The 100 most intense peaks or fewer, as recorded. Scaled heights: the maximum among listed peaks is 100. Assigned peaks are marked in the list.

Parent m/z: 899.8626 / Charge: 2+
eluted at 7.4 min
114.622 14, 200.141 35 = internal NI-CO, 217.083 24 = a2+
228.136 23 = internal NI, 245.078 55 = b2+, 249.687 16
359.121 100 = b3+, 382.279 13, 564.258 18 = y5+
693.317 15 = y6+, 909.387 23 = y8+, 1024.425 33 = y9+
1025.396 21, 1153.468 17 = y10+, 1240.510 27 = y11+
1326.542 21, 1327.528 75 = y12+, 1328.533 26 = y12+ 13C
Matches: {"DENISSEN[Deamidated]SEENTSDK": "99%"}
Formula: C68H107N19O38 | Monoisotopic mass: 1797.7024 Da | Precursor error: +4.6 ppm | Bond coverage: 9 of 15 | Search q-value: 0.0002 | From protein: Mitochondrial intermembrane space import and assembly protein 40 (MIA40, P36046) | Position in protein: 182-197 | Observed mass: 1797.711 Da | Order not shown by the fragments: D1-E2, S9-E10, N12-K16

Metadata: Organism of origin: Saccharomyces cerevisiae. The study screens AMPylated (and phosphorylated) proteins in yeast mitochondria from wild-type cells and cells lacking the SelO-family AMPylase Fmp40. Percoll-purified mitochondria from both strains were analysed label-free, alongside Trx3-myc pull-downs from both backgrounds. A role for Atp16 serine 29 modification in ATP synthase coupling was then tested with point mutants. Experimental condition: material: mitochondria; genotype: fmp40 deletion; method: Orbitrap Exploris 480, DDA positive mode. The proteins underwent trypsin digestion. These are HCD spectra.